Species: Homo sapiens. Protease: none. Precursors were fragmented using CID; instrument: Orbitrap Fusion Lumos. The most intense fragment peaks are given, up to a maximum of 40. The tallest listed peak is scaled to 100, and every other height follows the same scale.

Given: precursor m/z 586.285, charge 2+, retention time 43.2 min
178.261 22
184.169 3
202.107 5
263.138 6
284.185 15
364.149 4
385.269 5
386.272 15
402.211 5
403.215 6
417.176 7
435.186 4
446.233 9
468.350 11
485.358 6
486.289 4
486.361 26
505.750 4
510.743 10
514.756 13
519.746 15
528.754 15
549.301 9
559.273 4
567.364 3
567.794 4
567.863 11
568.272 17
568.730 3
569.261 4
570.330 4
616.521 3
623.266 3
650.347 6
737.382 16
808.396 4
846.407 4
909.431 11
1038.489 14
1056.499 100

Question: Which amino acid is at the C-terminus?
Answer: Proline, written P.

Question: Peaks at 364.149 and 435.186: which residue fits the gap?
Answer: Gap 71.037: alanine (A), residue mass 71.037.

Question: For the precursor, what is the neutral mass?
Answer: The calculation (m/z − 1.00728) × 2 returns 1170.555 Da.

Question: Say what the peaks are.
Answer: 263.138 y2, 549.301 y5, 650.347 y6, 737.382 y7, 364.149 b3, 435.186 b4, 623.266 b6, 909.431 b9, 1056.499 b10, 528.754 b10^2, 446.233 y9-H2O^2, 417.176 b4-H2O, 1038.489 b10-H2O, 519.746 b10-H2O^2

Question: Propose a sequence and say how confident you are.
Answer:
1. FDTASTGKTFP (0.99)